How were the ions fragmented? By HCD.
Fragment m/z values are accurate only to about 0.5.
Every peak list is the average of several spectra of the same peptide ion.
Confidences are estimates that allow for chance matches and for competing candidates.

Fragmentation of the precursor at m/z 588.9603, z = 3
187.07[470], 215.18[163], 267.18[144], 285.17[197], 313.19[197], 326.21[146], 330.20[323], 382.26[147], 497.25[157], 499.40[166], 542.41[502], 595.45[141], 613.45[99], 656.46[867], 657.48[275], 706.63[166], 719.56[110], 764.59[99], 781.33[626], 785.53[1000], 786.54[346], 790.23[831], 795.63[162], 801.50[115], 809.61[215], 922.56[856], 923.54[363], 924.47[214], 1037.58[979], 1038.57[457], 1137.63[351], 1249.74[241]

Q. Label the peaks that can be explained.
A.
656.46,y6
785.53,y7 +E
922.56,y8 +H
1037.58,y9 +D
1249.74,y11 +IV
790.23,y14++ +NSQ
657.48,y6 isotope
786.54,y7 isotope
923.54,y8 isotope
1038.57,y9 isotope

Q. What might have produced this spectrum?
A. WNSQIVDHEDGPLVR (confidence 0.99)